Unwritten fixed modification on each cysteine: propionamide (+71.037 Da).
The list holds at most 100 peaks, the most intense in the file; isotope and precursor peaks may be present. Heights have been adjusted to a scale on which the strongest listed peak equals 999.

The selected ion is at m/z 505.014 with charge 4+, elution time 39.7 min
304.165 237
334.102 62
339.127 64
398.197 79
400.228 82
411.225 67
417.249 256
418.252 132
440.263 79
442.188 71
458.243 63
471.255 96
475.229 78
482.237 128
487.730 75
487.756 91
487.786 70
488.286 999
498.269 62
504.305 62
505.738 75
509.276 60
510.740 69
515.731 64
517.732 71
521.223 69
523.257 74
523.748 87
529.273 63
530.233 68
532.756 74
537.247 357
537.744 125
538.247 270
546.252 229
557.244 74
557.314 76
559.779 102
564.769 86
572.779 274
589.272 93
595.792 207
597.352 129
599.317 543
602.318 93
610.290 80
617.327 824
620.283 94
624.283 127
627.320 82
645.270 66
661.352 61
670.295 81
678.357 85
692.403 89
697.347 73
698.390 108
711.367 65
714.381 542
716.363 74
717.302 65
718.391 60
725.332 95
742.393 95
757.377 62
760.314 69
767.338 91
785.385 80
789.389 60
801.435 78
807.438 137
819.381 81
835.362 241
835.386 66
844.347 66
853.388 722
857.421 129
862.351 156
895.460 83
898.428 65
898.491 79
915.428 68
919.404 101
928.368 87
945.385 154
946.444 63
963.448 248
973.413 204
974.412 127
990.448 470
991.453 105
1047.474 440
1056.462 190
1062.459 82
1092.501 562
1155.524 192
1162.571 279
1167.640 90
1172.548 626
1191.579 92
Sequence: KTCAYTNHTVLPEALER
How sure: 99%
Calculated mass: 2016.0099 Da
Explained intensity: 48%
Bonds covered: 10 of 16
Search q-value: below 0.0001
Observed mass: 2016.027 Da
Fragment assignments: 304.165 (y2), 400.228 (y3-NH3), 411.225 (internal LPEA), 417.249 (y3), 418.252 (y3 isotope), 471.255 (y4-NH3), 475.229 (b4), 488.286 (y4), 537.247 (b9-H2O^2), 537.744 (b9-H2O^2 isotope), 546.252 (b9^2), 595.792 (b10^2), 599.317 (y5-H2O), 617.327 (y5), 620.283 (b5-H2O), 697.347 (y6-NH3), 714.381 (y6), 835.386 (b7-H2O), 853.388 (b7), 857.421 (b15^2), 973.413 (b8-NH3), 974.412 (b8-NH3 isotope), 990.448 (b8), 991.453 (b8 isotope), 1172.548 (b10-H2O)

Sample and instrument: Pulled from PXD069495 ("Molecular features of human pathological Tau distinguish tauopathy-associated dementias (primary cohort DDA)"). Sample origin: Homo sapiens. Conditions of this sample: material: cerebral cortex; clinical group: Alzheimer disease; extract: sarkosyl-insoluble fraction. enzyme=trypsin. The instrument in this experiment was timsTOF Pro.